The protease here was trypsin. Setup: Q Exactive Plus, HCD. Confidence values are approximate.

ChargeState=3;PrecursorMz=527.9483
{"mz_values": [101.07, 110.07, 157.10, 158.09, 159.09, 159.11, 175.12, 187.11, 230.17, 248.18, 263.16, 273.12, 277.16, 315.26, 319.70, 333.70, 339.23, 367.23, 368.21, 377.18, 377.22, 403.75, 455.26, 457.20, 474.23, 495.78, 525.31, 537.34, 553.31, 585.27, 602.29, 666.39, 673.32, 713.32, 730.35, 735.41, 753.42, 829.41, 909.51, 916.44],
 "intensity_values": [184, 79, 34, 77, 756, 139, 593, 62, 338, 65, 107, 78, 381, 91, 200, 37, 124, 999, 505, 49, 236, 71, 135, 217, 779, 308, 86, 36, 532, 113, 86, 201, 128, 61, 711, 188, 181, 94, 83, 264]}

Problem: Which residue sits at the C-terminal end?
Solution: Arginine, i.e. R.

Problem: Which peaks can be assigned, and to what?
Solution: 175.12 -> y1 +R, 377.18 -> y3 +SD, 474.23 -> y4 +P, 602.29 -> y5 +Q, 673.32 -> y6 +A, 730.35 -> y7 +G, 829.41 -> y8 +V, 916.44 -> y9 +S, 367.23 -> b1 +[TMT6plex]-H, 553.31 -> b2 +W, 277.16 -> b2²⁺, 666.39 -> b3 +L, 333.70 -> b3²⁺, 753.42 -> b4 +S, 377.22 -> b4²⁺, 909.51 -> b6 +VG, 455.26 -> b6²⁺, 158.09 -> y1-NH3, 273.12 -> y2-NH3, 457.20 -> y4-NH3, 585.27 -> y5-NH3, 713.32 -> y7-NH3, 735.41 -> b4-H2O, 368.21 -> b4-H2O²⁺, 339.23 -> a1, 525.31 -> a2, 157.10 -> int VG, 159.11 -> int SV-CO, 187.11 -> int SV, 101.07 -> Imm-Q, 110.07 -> Imm-H, 159.09 -> Imm-W, 230.17 -> cleaved tag

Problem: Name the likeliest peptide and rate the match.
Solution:
* [TMT6plex]-HWLSVGAQPSDR [0.99]

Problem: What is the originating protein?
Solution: Small ribosomal subunit protein bS16 (rpsP, A0A222EUW5), residues 61 to 72.

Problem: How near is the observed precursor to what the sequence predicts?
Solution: Calc. m/z 527.9494, error -2.0 ppm.

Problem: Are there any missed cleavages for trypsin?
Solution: The peptide contains none.

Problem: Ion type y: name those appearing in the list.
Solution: y1, y3, y4, y5, y6, y7, y8 and y9.